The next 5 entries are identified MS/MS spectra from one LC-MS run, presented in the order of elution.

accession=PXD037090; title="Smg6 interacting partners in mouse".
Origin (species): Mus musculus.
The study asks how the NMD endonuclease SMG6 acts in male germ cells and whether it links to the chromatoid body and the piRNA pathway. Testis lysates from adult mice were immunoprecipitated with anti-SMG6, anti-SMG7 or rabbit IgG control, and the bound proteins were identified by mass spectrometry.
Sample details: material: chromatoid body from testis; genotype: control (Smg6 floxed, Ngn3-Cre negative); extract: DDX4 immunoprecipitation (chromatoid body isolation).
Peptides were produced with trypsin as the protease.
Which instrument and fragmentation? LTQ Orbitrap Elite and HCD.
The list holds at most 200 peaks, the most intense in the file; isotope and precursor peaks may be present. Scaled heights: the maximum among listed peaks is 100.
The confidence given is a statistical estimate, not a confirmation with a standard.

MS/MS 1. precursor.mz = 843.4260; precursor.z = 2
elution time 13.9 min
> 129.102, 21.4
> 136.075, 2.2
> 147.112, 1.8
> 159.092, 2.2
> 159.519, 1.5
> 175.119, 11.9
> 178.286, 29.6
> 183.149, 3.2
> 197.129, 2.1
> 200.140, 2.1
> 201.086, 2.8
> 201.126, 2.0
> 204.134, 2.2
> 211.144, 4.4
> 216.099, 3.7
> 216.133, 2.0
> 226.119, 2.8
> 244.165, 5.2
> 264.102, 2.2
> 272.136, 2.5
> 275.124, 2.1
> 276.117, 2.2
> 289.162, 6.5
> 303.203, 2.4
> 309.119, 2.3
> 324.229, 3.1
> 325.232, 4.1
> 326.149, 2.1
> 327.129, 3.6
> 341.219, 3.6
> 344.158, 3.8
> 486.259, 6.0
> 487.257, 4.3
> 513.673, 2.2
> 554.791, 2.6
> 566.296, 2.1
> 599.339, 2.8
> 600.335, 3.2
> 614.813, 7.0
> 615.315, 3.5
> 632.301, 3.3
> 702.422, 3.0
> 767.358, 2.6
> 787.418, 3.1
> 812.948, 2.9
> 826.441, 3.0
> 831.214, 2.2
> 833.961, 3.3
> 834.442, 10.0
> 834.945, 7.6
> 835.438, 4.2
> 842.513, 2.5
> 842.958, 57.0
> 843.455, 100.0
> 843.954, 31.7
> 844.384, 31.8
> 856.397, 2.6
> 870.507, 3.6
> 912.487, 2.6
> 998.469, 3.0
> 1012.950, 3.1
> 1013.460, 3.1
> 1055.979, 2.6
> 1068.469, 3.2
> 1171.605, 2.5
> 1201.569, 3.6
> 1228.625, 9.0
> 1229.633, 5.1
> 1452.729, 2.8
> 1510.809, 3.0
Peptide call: QSQLGGDEPAGTQLVGK selected as M+1, secure, 99%
Fragment matches: 129.10 y1-18; 147.11 y1; 204.13 y2; 216.10 b2; 303.20 y3; 326.15 b3-18; 327.13 b3-17; 344.16 b3; 614.81 y13^2+; 615.32 y13^2+ isotope; 702.42 y7; 870.51 y9; 1171.61 y12; 1228.63 y13; 1229.63 y13 isotope; 1452.73 y15-17

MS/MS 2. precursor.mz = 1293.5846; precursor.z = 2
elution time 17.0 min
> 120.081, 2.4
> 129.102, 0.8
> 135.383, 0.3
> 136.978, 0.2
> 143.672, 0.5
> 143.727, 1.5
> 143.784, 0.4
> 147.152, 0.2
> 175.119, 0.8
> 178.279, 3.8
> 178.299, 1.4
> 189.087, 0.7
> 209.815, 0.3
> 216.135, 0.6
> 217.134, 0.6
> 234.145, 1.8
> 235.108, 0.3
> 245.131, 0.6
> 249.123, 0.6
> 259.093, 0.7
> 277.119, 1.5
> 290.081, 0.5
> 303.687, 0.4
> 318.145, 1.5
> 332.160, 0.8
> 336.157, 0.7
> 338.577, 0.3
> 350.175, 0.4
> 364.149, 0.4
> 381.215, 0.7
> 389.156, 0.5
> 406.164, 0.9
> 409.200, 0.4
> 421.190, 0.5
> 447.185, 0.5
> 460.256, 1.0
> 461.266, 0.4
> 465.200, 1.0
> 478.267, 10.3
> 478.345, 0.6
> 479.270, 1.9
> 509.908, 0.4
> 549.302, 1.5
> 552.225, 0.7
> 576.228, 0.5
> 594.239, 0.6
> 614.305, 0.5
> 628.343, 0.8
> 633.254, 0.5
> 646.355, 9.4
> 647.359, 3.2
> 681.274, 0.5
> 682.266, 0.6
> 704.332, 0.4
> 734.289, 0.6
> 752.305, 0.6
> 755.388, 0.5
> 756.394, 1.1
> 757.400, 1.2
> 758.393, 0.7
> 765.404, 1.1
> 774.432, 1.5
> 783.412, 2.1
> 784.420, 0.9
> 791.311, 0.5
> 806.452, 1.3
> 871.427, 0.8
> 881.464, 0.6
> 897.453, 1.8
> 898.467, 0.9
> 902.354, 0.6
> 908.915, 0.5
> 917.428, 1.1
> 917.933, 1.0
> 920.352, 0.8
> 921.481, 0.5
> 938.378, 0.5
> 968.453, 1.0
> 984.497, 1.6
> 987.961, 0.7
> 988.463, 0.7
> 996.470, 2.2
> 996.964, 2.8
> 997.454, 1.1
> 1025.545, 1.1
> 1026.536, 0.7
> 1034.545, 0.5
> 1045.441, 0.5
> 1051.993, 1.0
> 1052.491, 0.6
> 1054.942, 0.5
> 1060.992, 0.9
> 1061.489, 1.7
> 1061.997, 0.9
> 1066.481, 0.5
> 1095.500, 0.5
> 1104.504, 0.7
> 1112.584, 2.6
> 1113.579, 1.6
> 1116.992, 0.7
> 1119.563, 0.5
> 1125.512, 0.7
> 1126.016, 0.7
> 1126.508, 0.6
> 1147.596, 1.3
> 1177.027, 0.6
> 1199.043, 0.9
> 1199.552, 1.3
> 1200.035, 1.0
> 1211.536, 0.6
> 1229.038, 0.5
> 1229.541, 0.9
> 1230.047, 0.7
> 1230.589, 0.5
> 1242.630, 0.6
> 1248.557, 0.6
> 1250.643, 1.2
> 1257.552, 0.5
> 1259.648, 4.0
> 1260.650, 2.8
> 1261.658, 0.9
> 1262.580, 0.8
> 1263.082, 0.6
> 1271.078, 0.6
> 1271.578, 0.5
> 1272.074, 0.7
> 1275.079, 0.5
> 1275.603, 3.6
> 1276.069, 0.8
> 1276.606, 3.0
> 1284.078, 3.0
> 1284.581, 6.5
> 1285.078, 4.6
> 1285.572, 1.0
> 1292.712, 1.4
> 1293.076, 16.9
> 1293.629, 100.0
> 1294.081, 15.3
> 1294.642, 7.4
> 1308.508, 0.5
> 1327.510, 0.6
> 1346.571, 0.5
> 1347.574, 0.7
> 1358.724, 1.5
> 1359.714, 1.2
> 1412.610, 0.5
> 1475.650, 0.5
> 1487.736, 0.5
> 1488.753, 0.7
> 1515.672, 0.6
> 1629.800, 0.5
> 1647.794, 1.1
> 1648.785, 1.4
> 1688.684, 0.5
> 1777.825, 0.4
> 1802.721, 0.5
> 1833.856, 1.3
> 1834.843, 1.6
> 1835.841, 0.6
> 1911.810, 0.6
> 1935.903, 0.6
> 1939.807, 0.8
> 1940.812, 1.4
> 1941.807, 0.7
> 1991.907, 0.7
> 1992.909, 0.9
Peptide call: TSFEEGTGEC[+57.0215]EVFSKNHPAPFSK selected as M+1, secure, 99%
Fragment matches: 120.08 immonium F; 129.10 y1-18; 189.09 b2; 216.14 y2-18; 217.13 internal PF-28; 234.15 y2; 235.11 internal SF; 245.13 internal PF; 249.12 internal FE-28; 259.09 internal EE; 277.12 internal FE; 290.08 internal EC[+57.0215]; 318.15 b3-18; 332.16 internal PFS; 336.16 b3; 364.15 internal SFE; 381.22 y3; 406.16 internal FEE; 447.19 b4-18; 460.26 y4-18; 465.20 b4; 478.27 y4; 479.27 y4 isotope; 549.30 y5; 576.23 b5-18; 594.24 b5; 628.34 y6-18; 633.25 b6-18; 646.36 y6; 647.36 y6 isotope; 734.29 b7-18; 752.31 b7; 765.40 y7-18; 783.41 y7; 784.42 y7 isotope; 791.31 b8-18; 897.45 y8; 908.92 y16-17^2+; 917.43 y16^2+; 917.93 y16^2+ isotope; 920.35 b9-18; 938.38 b9; 987.96 y18-17^2+; 988.46 y18-17^2+ isotope; 996.47 y18^2+; 996.96 y18^2+ isotope; 1025.55 y9; 1045.44 b19-18^2+; 1051.99 y19-18^2+; 1052.49 y19-18^2+ isotope; 1060.99 y19^2+; 1061.49 y19^2+ isotope; 1062.00 y19^2+ 2nd isotope; 1112.58 y10; 1113.58 y10 isotope; 1116.99 y20-17^2+; 1125.51 y20^2+; 1126.02 y20^2+ isotope; 1199.04 y21^2+; 1199.55 y21^2+ isotope; 1211.54 b22-17^2+; 1242.63 y11-17; 1259.65 y11; 1260.65 y11 isotope; 1261.66 y11 2nd isotope; 1284.08 p-18^2+; 1284.58 p-17^2+; 1285.08 p-17^2+ isotope; 1285.57 p-17^2+ 2nd isotope; 1293.08 p^2+; 1308.51 b12-18; 1358.72 y12; 1487.74 y13; 1629.80 y14-18; 1647.79 y14; 1648.79 y14 isotope; 1688.68 b15; 1802.72 b16; 1833.86 y16; 1911.81 a17; 1939.81 b17; 1940.81 b17 isotope; 1941.81 b17 2nd isotope; 1991.91 y18; 1992.91 y18 isotope

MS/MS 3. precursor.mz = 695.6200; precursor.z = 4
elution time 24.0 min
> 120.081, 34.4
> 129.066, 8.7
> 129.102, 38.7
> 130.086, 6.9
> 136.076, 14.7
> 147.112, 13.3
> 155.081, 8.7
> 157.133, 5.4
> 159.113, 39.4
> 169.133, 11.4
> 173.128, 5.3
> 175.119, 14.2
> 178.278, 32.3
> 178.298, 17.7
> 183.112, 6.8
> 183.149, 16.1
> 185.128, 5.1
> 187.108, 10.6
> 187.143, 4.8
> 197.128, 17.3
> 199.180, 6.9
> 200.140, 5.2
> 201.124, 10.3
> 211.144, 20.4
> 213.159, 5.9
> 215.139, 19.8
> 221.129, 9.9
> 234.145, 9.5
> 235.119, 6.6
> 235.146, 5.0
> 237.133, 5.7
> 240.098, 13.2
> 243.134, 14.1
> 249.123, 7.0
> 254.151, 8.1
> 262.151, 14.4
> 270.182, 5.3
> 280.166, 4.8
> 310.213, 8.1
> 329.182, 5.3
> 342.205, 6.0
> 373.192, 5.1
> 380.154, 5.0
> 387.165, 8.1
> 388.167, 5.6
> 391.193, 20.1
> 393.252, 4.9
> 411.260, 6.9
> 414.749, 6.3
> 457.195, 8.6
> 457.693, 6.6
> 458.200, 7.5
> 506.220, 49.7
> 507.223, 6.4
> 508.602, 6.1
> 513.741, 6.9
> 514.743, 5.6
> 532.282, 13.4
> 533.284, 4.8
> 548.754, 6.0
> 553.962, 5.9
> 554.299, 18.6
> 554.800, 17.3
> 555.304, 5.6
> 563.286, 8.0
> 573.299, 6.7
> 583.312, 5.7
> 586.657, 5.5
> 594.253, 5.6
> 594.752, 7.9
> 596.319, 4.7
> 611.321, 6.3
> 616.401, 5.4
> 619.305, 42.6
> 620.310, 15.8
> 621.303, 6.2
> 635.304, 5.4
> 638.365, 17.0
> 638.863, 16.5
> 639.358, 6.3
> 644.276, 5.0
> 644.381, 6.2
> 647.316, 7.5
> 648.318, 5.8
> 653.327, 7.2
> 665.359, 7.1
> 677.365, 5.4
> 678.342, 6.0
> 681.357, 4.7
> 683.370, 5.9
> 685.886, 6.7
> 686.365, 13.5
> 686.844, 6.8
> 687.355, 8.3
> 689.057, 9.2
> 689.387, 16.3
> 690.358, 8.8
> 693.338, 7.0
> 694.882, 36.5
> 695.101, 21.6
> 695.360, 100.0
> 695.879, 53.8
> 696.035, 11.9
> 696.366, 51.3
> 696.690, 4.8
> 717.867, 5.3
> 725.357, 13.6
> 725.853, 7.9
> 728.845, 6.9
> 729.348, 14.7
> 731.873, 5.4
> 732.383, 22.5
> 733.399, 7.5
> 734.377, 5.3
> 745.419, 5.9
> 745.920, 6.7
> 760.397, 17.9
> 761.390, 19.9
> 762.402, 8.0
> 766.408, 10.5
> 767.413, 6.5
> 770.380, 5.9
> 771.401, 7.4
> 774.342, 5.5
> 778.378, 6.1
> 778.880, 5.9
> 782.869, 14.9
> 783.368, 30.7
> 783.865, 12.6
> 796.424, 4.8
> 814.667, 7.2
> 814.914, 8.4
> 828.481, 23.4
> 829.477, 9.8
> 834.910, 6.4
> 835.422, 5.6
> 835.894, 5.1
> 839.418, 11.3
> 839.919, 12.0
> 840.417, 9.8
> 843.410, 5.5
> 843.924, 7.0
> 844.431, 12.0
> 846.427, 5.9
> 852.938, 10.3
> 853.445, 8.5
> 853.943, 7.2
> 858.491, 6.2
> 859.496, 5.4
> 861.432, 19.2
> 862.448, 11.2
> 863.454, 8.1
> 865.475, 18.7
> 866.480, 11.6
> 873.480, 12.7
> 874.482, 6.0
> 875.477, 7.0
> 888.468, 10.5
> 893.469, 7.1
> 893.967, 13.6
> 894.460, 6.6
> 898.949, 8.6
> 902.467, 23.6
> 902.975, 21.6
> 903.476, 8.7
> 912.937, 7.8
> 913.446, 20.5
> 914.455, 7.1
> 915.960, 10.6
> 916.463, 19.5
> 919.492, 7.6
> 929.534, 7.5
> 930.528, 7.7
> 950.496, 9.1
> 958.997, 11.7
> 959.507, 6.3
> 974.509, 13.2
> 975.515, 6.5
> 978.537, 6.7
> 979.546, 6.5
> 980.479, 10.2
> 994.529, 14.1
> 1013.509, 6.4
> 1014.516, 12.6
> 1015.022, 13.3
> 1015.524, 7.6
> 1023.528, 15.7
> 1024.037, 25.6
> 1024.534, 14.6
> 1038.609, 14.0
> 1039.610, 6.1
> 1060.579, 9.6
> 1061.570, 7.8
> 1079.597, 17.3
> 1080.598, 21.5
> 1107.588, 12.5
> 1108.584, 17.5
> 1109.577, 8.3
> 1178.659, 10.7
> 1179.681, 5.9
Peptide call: ELVVHVLDKQDHQYVIEILDESR selected as M+2, secure, 99%
Fragment matches: 136.08 immonium Y; 175.12 y1; 215.14 a2; 243.13 b2; 262.15 y2; 342.21 b3; 391.19 y3; 506.22 y4; 507.22 y4 isotope; 619.31 y5; 620.31 y5 isotope; 732.38 y6; 771.40 b13^2+; 796.42 b20^3+; 843.41 y7-18; 843.92 b14-18^2+; 844.43 b14-17^2+; 852.94 b14^2+; 853.45 b14^2+ isotope; 853.94 b14^2+ 2nd isotope; 861.43 y7; 893.47 b15-18^2+; 893.97 b15-17^2+; 902.47 b15^2+; 902.98 b15^2+ isotope; 903.48 b15^2+ 2nd isotope; 950.50 b16-17^2+; 974.51 y8; 975.52 y8 isotope; 1014.52 b17-18^2+; 1015.02 b17-18^2+ isotope; 1015.52 b17-18^2+ 2nd isotope; 1023.53 b17^2+; 1024.04 b17^2+ isotope; 1024.53 b17^2+ 2nd isotope

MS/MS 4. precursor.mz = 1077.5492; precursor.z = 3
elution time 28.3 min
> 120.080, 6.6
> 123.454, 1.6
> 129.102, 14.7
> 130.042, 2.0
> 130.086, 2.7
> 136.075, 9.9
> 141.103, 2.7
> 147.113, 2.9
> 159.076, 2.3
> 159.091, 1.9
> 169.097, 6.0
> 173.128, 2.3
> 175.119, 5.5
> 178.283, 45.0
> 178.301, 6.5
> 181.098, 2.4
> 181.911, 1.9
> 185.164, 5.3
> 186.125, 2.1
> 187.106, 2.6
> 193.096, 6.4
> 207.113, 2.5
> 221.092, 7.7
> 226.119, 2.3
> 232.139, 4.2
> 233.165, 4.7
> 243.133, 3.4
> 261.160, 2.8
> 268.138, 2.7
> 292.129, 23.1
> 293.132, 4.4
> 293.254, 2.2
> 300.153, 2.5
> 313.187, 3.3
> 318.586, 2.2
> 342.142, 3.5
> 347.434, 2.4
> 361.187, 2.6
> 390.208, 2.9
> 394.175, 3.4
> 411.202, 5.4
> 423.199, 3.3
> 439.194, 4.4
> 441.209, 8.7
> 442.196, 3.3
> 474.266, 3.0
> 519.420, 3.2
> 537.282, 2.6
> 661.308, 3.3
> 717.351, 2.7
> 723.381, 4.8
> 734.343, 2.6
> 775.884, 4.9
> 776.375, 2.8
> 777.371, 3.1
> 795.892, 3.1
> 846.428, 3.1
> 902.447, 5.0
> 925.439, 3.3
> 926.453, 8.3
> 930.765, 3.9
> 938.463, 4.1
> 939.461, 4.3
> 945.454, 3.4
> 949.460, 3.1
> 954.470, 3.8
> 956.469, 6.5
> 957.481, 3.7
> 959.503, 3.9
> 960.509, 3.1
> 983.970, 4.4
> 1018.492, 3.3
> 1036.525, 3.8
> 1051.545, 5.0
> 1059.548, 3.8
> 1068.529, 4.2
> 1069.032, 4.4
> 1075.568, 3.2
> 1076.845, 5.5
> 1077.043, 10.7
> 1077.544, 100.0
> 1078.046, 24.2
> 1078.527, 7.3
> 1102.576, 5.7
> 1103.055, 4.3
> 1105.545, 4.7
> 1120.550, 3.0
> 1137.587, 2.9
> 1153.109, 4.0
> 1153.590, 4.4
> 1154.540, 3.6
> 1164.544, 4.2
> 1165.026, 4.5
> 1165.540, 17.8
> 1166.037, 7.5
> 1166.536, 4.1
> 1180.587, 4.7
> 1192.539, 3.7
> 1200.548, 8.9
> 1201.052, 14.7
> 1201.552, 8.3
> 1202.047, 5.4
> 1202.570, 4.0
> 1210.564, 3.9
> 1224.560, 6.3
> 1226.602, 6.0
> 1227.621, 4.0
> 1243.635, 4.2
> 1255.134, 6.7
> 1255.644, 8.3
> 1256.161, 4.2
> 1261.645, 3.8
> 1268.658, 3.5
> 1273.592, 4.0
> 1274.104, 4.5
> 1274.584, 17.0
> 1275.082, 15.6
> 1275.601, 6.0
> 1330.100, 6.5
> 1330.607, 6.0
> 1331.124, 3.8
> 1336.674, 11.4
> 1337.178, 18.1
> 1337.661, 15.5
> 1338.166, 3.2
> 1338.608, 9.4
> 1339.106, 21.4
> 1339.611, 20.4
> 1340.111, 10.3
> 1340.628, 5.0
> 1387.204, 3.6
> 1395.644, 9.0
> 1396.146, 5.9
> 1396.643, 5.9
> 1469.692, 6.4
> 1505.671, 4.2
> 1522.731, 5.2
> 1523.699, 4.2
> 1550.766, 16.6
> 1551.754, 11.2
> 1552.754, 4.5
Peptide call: VSANSVYGFTGAQVGKLPC[+57.0215]LEISQSVTGFGR selected as M+1, probable, 90%
Fragment matches: 120.08 immonium F; 136.08 immonium Y; 169.10 b2-18; 175.12 y1; 187.11 b2; 232.14 y2; 441.21 b5-18; 442.20 b5-17; 537.28 y5; 723.38 y7; 775.88 y14^2+; 925.44 b9; 938.46 y9; 939.46 y9 isotope; 1051.55 y10; 1102.58 y21^2+; 1137.59 b22-18^2+; 1153.11 y22^2+; 1154.54 b12; 1180.59 y11; 1255.13 y24^2+; 1255.64 y24^2+ isotope; 1336.67 y25^2+; 1337.18 y25^2+ isotope; 1550.77 y14

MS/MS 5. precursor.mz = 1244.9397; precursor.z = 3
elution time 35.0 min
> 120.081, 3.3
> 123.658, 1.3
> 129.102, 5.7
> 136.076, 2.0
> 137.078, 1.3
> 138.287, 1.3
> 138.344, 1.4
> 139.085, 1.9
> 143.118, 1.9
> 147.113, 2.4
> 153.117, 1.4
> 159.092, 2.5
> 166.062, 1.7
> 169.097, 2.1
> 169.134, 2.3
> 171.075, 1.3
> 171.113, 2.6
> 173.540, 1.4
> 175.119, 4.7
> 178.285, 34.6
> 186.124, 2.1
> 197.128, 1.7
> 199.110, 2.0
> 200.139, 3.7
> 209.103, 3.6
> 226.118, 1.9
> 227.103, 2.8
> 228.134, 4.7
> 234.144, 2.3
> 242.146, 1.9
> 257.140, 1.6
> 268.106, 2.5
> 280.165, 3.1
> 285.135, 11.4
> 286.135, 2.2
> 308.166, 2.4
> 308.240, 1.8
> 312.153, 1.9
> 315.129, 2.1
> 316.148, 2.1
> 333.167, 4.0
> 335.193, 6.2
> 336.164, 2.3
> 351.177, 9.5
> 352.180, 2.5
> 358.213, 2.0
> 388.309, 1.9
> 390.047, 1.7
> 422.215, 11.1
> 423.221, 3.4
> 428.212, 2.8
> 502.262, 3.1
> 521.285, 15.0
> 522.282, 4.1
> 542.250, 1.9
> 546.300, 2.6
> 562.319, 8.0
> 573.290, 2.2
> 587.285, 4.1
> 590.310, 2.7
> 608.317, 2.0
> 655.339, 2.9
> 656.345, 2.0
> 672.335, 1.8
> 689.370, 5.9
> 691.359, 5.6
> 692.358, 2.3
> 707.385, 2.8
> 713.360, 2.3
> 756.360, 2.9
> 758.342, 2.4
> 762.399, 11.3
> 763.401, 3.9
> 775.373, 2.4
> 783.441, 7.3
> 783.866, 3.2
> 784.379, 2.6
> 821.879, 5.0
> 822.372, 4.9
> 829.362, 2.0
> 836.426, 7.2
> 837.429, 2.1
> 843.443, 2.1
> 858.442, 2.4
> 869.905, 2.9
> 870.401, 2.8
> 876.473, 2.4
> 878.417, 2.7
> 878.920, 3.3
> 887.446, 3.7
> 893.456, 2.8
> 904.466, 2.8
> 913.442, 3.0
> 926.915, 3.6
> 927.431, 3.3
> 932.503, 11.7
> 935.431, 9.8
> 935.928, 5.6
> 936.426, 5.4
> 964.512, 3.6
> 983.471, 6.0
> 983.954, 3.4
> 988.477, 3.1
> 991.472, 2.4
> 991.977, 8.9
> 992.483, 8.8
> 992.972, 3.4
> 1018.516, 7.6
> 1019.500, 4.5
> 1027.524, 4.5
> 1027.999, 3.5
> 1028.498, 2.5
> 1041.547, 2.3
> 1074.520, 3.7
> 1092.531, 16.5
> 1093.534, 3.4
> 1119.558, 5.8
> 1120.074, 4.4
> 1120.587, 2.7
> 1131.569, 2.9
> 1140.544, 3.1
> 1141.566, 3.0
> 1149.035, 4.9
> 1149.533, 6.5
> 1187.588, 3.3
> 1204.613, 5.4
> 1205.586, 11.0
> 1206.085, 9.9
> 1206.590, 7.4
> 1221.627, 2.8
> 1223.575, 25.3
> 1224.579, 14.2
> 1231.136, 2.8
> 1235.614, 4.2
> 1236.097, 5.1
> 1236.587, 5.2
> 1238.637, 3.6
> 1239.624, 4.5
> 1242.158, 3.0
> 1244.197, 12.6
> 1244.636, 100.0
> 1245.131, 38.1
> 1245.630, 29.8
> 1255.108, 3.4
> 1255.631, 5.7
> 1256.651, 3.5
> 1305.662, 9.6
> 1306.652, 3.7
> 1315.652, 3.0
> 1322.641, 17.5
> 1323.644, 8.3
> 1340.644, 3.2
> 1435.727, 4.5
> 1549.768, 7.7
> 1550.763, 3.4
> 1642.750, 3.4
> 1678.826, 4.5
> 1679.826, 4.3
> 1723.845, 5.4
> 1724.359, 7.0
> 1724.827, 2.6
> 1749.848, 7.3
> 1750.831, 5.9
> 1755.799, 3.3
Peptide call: NVHAVSVEKC[+57.0215]SENGMINIAENLVMC[+57.0215]GLAENLTSK selected as M+1, secure, 99%
Fragment matches: 129.10 y1-18; 143.12 internal AV-28; 147.11 y1; 159.09 y3-18^2+; 171.11 internal AV; 186.12 a2; 200.14 internal IN-28; 209.10 internal HA; 228.13 internal IN; 234.14 y2; 315.13 internal AEN; 316.15 internal SVE; 333.17 b3-18; 335.19 y3; 351.18 b3; 352.18 b3 isotope; 422.22 b4; 423.22 b4 isotope; 428.21 internal NIAE; 521.29 b5; 562.32 y5; 590.31 b6-18; 608.32 b6; 689.37 b7-18; 691.36 y6; 692.36 y6 isotope; 707.39 b7; 756.36 b14^2+; 762.40 y7; 763.40 y7 isotope; 821.88 b15^2+; 836.43 b8; 837.43 b8 isotope; 858.44 y8-17; 869.91 b16-17^2+; 870.40 b16-17^2+ isotope; 878.42 b16^2+; 878.92 b16^2+ isotope; 926.92 b17-17^2+; 932.50 y9; 935.43 b17^2+; 935.93 b17^2+ isotope; 936.43 b17^2+ 2nd isotope; 964.51 b9; 983.47 b18-17^2+; 991.98 b18^2+; 992.48 b18^2+ isotope; 1074.52 y10-18; 1092.53 y10; 1093.53 y10 isotope; 1149.04 b21^2+; 1149.53 b21^2+ isotope; 1187.59 y22-18^2+; 1205.59 b22^2+; 1206.09 b22^2+ isotope; 1206.59 y33^3+; 1223.58 y11; 1224.58 y11 isotope; 1255.11 b23^2+; 1322.64 y12; 1323.64 y12 isotope; 1340.64 b12; 1435.73 y13; 1549.77 y14; 1550.76 y14 isotope; 1642.75 b15; 1678.83 y15; 1679.83 y15 isotope; 1749.85 y16; 1755.80 b16